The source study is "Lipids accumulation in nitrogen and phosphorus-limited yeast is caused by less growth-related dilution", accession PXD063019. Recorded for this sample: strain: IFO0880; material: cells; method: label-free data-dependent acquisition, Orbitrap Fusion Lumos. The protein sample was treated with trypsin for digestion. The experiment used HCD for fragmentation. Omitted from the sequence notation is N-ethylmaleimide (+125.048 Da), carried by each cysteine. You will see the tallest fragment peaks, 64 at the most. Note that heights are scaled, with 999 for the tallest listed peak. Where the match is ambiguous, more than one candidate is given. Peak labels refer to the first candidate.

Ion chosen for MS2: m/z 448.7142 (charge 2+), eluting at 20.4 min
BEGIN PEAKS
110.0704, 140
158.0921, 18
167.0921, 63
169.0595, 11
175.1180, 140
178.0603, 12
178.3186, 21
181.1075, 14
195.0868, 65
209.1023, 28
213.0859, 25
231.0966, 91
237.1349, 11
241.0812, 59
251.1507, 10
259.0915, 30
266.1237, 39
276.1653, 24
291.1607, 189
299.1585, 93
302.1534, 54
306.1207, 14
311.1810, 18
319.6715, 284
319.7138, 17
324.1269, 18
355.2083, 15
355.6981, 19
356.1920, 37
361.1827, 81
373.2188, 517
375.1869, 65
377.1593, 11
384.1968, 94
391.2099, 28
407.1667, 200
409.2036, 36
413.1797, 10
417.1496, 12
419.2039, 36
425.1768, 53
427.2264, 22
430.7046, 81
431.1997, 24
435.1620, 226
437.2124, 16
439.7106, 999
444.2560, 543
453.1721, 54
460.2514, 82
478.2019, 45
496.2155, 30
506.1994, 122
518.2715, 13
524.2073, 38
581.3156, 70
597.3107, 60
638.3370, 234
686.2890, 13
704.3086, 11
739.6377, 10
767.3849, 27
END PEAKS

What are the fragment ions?
prec-H2O++ at 439.71; y4+ at 444.26; y3+ at 373.22; y6++ at 319.67; y6+ at 638.34; b4-H2O+ at 435.16; y5++ at 291.16; y1+ at 175.12; imm(H) at 110.07; b5-H2O+ at 506.20; y7++ at 384.20; a2+ at 231.10; y5+ at 581.32; GH internal at 195.09; y7-H2O++ at 375.19; GH-CO internal at 167.09; b2-H2O+ at 241.08; b4+ at 453.17; a4+ at 425.18; GHA internal at 266.12; b5+ at 524.21; y3-NH3+ at 356.19; b2+ at 259.09; a5+ at 496.22; HA internal at 209.10; y7+ at 767.38; y2+ at 276.17; y4-NH3+ at 427.23; y1-NH3+ at 158.09; EGH internal at 324.13; y3-H2O+ at 355.21; EGH-H2O internal at 306.12; HA-CO internal at 181.11; b7-H2O+ at 704.31

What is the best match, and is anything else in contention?
EEGHAPTR
Confidence: 0.99

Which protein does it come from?
FGENESH: predicted gene_3.98 protein (FGENESH: predicted gene_3.98, A0A0K3CF28, Rhodotorula toruloides), residues 786 to 793; number of other genes with the same peptide: 1.

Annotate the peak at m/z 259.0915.
m/z 259.0915, ion b2+, the first 2 residues (EE), charge 1+.